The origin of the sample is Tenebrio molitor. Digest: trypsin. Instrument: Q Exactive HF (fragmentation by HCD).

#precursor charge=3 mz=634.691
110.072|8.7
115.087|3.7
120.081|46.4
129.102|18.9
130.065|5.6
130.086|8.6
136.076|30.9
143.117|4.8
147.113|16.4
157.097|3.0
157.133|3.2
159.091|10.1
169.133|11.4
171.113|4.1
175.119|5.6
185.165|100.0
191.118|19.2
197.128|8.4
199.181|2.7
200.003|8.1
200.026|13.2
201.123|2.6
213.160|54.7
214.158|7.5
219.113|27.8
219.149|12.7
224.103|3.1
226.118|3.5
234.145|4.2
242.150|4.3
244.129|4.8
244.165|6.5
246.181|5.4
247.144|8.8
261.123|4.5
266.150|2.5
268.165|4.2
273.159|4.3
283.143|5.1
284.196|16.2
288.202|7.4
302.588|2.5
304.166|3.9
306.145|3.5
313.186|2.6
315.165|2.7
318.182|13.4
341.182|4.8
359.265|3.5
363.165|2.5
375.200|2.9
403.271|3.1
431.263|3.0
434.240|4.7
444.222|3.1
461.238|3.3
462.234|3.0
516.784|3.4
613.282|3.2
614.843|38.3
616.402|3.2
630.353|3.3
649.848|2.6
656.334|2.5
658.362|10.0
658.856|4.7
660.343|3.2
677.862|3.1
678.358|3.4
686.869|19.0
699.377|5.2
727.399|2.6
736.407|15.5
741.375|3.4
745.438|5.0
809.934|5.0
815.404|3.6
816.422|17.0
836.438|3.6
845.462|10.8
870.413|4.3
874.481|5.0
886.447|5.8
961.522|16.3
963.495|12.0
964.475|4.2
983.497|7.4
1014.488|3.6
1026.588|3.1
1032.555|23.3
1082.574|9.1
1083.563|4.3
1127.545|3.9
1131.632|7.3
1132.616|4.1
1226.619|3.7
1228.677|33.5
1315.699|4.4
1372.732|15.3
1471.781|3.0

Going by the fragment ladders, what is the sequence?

In neutral form, the 3+ precursor at m/z 634.691 has a mass of 1901.051 Da.

y series, reading in from the C-terminus, initial value water plus a proton (19.018):
y1 147.113: +128.095 = K
y2 246.181: +99.068 = V
y3 359.265: +113.084 = L/I
y5 616.402: +257.137 = a gap consistent with E + K, or R + T
y6 745.438: +129.036 = E
y7 874.481: +129.043 = E
y8 961.522: +87.041 = S
y9 1032.555: +71.033 = A
y10 1131.632: +99.077 = V
y11 1228.677: +97.045 = P
y12 1315.699: +87.022 = S
y13 1372.732: +57.033 = G
y14 1471.781: +99.049 = V
Subtract the last y ion from the whole peptide (MH+): 430.28 = residues not identified by this step

b series from the N-terminal end, starting value H+ (1.007):
b2 213.160: +212.153 = a gap consistent with L/I + V
b3 284.196: +71.036 = A
b4 431.263: +147.067 = F

The steps fix [212.153 Da]AFVGSPVASEE[257.137 Da]LVK, where a mass stands for residues that they leave open. L is written for L/I.

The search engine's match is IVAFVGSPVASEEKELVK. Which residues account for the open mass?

212.153 Da is IV, whose residues add up to 212.152.
257.137 Da is KE, whose residues add up to 257.138.
Calculated mass 1901.051 Da; observed 1901.051 Da.

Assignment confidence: 99%
Ions assigned:
120.081	F immonium
129.102	y_1-18
130.086	y_1-17
143.117	int. VA-28
147.113	y_1
157.097	int. VG
169.133	int. PV-28
171.113	int. VA
185.165	a_2
191.118	int. AF-28
197.128	int. PV
213.160	b_2
219.113	int. AF
219.149	int. FV-28
226.118	int. VGS-18
244.129	int. VGS
246.181	y_2
247.144	int. FV
268.165	int. PVA
284.196	b_3
304.166	int. FVG
318.182	int. VAF
341.182	int. VGSP
359.265	y_3
375.200	int. AFVG
403.271	a_4
431.263	b_4
516.784	y_9^2
613.282	int. PVASEE
614.843	y_11^2
616.402	y_5
649.848	y_12-17^2
658.362	y_12^2
677.862	y_13-18^2
678.358	y_13-17^2
686.869	y_13^2
699.377	b_14-17^2
727.399	y_14-18^2
736.407	y_14^2
745.438	y_6
809.934	y_15^2
836.438	y_16-18^2
845.462	y_16^2
874.481	y_7
961.522	y_8
1032.555	y_9
1131.632	y_10
1228.677	y_11
1315.699	y_12
1372.732	y_13
1471.781	y_14